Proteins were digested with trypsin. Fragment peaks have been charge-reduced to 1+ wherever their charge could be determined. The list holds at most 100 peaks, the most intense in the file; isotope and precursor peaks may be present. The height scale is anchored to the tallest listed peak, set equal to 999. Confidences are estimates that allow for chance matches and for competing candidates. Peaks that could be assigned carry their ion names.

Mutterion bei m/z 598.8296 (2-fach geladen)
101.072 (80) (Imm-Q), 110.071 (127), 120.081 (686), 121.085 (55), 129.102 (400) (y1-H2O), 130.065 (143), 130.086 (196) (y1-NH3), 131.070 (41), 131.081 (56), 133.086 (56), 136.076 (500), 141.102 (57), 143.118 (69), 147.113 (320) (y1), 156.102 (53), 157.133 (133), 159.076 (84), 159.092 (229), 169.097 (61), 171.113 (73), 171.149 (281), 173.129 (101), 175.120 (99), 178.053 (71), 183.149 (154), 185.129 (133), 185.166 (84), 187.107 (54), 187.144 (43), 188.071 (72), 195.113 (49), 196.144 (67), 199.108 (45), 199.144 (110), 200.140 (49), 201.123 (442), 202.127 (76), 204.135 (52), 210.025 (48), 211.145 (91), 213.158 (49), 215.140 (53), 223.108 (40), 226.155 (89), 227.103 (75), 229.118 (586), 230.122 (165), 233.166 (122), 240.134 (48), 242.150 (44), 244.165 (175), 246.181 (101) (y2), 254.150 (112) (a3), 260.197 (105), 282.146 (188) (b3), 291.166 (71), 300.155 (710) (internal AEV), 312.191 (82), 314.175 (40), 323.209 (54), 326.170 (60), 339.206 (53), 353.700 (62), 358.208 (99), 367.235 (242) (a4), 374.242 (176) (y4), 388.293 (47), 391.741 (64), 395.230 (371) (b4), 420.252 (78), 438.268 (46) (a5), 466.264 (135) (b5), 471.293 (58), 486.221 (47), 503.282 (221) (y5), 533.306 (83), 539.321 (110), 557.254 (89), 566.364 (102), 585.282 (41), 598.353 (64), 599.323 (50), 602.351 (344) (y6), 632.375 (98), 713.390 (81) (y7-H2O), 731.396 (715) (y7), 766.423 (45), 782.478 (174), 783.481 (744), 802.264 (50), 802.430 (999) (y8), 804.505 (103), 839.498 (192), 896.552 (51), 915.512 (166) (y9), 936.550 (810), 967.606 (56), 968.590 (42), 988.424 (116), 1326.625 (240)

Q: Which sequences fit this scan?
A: [Gln->pyro-Glu]-QAVLAEVEGAVK
Chance of being right: 99%
Could also be: none

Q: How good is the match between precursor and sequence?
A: Theoretical m/z = 598.8297, thus error = -0.2 ppm.

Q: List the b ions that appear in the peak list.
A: b3, b4 and b5.

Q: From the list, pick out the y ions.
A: y1, y2, y4, y5, y6, y7, y8 and y9.